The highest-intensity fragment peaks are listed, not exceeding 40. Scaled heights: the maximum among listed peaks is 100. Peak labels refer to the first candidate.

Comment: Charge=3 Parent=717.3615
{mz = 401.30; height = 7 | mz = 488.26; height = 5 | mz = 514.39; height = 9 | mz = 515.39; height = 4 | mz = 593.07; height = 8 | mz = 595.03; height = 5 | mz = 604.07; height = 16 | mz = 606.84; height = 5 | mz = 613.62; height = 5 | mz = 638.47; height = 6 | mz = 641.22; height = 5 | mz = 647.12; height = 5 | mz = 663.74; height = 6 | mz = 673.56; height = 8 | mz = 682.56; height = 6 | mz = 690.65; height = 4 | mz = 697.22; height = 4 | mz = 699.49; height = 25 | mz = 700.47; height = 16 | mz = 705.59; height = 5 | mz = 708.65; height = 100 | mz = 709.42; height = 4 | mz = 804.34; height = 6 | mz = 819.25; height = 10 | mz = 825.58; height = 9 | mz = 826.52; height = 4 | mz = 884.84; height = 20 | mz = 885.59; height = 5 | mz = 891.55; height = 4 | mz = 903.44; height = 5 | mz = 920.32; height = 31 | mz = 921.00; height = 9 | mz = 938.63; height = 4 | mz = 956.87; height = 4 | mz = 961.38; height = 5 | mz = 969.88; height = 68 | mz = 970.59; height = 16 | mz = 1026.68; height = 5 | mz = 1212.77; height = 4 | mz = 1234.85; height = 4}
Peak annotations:
488.26,y4+
514.39,b5+
515.39,b5+ isotope
606.84,b11++
697.22,y12++
819.25,y14++
825.58,y7+
826.52,y7+ isotope
884.84,y15++
920.32,y16++
938.63,y8+
969.88,y17++
1212.77,b11+
Proposed peptide: VLVAMDEFHGIISSYQANR [90%]
Molecular formula: C95H148N26O29S
Monoisotopic mass: 2149.0626 Da
Precursor mass error: +0.0 ppm
Bonds covered: 8 of 18
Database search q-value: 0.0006
From protein: Uncharacterized protein (NWMN_0711, A0A0H3KF44)
Location: 3-21
Species: Staphylococcus aureus
Neutral mass: 2149.063 Da

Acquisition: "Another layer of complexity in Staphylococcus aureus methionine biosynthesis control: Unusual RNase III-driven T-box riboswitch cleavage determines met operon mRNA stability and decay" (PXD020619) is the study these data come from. Organism of origin: Staphylococcus aureus subsp. aureus str. Newman. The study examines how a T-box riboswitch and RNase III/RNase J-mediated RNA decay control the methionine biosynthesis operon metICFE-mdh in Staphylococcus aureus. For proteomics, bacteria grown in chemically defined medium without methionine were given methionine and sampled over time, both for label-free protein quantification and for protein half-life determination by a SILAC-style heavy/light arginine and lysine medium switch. Recorded for this sample: strain: Newman; material: cells; medium: chemically defined medium without methionine; treatment: methionine addition after methionine deprivation; dose: 10 mM methionine; time: 240 min after methionine addition; method: Orbitrap Elite, label-free. Digestion enzyme: trypsin. The technique used to fragment the peptides was CID. Fragments were measured at unit resolution, so match them within 0.5 m/z.